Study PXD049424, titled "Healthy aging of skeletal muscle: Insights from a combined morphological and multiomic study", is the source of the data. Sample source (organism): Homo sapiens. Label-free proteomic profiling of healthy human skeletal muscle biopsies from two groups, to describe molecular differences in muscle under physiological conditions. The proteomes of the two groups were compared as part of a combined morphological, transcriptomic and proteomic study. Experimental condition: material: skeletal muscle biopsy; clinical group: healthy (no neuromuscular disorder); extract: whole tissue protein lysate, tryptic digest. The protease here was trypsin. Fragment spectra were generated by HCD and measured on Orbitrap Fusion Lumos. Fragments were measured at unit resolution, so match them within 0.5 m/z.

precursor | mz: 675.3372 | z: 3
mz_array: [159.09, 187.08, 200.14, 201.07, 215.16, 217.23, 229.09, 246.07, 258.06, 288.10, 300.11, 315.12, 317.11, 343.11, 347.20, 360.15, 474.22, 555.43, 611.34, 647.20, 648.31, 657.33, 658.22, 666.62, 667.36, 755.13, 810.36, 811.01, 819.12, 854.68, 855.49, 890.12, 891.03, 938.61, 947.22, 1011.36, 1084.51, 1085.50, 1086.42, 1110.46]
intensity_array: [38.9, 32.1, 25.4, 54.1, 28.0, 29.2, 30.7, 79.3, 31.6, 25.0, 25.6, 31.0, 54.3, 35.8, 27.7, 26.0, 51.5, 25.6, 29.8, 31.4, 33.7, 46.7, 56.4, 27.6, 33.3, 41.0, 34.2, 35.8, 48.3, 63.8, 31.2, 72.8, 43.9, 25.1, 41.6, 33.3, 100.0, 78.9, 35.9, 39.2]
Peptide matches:
1. MNAAQCLAHPWLNNLAEK | near certain, 99%
Modifications: none
Chemical formula: C88H138N26O25S2
Theoretical neutral mass: 2022.9768 Da
Mass error: +6.4 ppm
Backbone bonds with an ion: 10 of 17
Source protein: Myosin light chain kinase 2, skeletal/cardiac muscle (MYLK2, Q9H1R3)
Residues: 529-546
Residues whose order the peaks leave open: C6-L7, P10-N13, N14-L15, A16-K18
Fragment matches: 347.20 is y3, 288.10 is y5²⁺, 1084.51 is y9, 611.34 is y10²⁺, 647.20 is y11²⁺, 755.13 is y13²⁺, 819.12 is y14²⁺, 854.68 is y15²⁺, 890.12 is y16²⁺, 947.22 is y17²⁺, 246.07 is b2, 317.11 is b3, 300.11 is b3-NH3, 360.15 is a4, 159.09 is imm(W), 1085.50 is y9 iso1